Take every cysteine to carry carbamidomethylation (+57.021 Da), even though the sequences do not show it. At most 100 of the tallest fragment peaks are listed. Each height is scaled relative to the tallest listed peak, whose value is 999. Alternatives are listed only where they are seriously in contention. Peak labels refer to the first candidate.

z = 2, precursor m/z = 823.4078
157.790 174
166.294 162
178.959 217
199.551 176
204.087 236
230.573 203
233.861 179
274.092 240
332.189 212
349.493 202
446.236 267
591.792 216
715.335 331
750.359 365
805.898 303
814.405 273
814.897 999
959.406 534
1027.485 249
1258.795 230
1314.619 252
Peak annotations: 332.189 y3+, 446.236 y4+, 715.335 b6+, 959.406 b8+, 1314.619 b11+, 750.359 b13++, 591.792 b10-H2O++, 814.405 prec-H2O++, 814.897 prec-NH3++
Putative peptide: RENLSDEDKLNNAK, probability 0.90
Calculated mass: 1644.8067 Da; Mass error: -3.4 ppm; Intensity explained: 57%; Cleavages seen: 5 of 13; From protein: Plastin-1 (PLS1, Q14651); Observed mass: 1644.801 Da; Order not shown by the fragments: R1-D6, E7-D8, K9-L10, N12-A13

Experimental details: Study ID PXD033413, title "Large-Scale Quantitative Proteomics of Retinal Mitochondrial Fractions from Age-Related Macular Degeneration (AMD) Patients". Biological source: Homo sapiens. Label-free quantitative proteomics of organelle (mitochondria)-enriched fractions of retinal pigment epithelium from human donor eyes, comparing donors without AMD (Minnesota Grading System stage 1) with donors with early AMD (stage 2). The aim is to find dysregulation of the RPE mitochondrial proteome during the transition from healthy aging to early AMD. Sample details: material: retinal pigment epithelium, organelle-enriched fraction; clinical group: no AMD (Minnesota Grading System stage 1). Protein digestion was performed with trypsin. Spectrometer: Orbitrap Fusion Lumos.